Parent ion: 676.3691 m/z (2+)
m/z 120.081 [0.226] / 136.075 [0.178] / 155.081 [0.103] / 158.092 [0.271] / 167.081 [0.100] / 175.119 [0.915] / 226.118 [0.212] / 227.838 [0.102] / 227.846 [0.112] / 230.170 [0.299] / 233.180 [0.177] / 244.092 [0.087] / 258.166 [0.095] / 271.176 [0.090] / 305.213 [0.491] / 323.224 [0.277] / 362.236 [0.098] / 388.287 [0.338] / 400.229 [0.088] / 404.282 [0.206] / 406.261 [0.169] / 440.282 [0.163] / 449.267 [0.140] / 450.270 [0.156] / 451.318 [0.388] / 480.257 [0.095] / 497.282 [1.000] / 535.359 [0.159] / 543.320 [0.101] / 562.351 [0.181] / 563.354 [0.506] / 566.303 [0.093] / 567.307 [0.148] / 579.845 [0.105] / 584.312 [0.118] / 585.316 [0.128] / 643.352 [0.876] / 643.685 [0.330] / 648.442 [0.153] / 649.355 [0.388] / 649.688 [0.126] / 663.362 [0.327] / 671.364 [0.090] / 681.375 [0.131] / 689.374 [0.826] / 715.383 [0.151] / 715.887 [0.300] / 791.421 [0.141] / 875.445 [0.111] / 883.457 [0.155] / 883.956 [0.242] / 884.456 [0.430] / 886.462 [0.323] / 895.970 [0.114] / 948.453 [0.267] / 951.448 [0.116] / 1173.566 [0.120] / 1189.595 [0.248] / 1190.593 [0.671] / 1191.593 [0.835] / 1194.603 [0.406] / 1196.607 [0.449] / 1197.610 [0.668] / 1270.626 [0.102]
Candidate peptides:
1) [TMTpro]-VGSDQC[Carbamidomethyl]LLR (confident, 99%)
Elemental formula: C50[13C]7H99N15[15N]2O18S
Calculated mass: 1350.7250 Da
Bonds covered: 5 of 8
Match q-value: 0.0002
Protein match: Coxsackievirus and adenovirus receptor (CXADR, P78310)
Observed mass: 1350.724 Da
Matched peaks: y1-NH3 = 158.092 | y1 = 175.119 | y2-NH3 = 271.176 | cleaved tag = 305.213 | b1 = 404.282 | b4 = 663.362 | y5 = 689.374 | b5 = 791.421 | y8 = 948.453 | b6 = 951.448

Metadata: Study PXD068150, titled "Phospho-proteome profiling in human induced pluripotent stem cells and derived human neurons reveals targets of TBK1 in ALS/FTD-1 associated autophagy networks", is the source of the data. Organism(s): Homo sapiens. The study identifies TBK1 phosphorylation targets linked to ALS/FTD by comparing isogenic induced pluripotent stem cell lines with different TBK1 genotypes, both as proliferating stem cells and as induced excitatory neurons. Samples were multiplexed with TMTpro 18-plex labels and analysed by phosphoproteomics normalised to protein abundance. Recorded for this sample: method: TMTpro 18-plex, Orbitrap HCD MS2. Protein cleavage by trypsin. Fragment ions were generated by HCD.